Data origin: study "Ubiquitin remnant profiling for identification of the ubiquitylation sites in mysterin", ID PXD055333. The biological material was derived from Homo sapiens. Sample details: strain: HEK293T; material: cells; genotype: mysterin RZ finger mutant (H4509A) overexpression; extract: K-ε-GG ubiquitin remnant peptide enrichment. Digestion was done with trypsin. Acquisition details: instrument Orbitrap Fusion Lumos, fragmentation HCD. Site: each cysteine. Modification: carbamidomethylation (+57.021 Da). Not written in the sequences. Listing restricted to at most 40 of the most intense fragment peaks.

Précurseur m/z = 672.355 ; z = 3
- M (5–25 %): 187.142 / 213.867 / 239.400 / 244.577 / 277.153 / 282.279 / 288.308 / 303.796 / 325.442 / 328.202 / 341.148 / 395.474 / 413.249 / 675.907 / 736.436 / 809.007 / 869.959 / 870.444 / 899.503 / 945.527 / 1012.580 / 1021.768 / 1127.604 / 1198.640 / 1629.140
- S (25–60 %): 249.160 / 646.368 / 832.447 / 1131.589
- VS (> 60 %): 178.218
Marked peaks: a2 (249.160) | b2 (277.153) | y5 (736.436) | y14(2+) (869.959) | b8-H2O (870.444) | y6 (899.503) | y7 (1012.580) | y8 (1127.604) | y9 (1198.640)
Call: YISPDQLADLYK[+114.0429]SFIK, probability 80%; alternatively YISPDQLADLYKSFIK[+114.0429], probability 10%
Too few site-determining ions to place the modification firmly.
Taxon: Homo sapiens | Neutral mass: 2014.043 Da